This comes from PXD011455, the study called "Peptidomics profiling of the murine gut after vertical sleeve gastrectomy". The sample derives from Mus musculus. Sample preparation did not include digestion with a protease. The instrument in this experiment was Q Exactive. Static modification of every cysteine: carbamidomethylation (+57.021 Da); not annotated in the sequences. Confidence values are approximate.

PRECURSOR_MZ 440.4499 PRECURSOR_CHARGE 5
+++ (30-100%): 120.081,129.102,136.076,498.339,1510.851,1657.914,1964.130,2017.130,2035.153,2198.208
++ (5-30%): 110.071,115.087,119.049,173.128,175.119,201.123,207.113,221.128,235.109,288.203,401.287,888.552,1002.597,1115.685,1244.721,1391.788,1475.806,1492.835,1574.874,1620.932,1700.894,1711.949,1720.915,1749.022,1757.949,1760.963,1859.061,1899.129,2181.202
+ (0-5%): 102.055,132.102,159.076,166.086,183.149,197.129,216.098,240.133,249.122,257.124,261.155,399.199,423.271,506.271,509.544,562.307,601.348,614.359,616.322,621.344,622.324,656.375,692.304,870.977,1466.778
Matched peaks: 175.119 is y1, 288.203 is y2, 401.287 is y3, 498.339 is y4, 888.552 is y7, 1002.597 is y8, 1115.685 is y9, 1244.721 is y10, 1391.788 is y11, 1492.835 is y12, 1620.932 is y13, 1749.022 is y14, 1964.130 is y16, 2035.153 is y17, 235.109 is b2, 1700.894 is b14, 1475.806 is y12-NH3, 1859.061 is y15-H2O, 2017.130 is y17-H2O, 207.113 is a2, 2198.208 is parent, 159.076 is internal AS, 216.098 is internal SQ, 221.128 is internal TF-CO, 249.122 is internal TF, 102.055 is imm(E), 110.071 is imm(H), 120.081 is imm(F), 136.076 is imm(Y)
Sequences that fit:
  YASQKKTFEINPRHPLIR 99%
Mods: none; Calculated monoisotopic mass: 2197.2120 Da; Precursor mass error: +0.5 ppm; Share of listed intensity explained: 67%; Bond coverage: 14 of 17; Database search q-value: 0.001; Residues whose order the peaks leave open: S3-Q4, P12-H14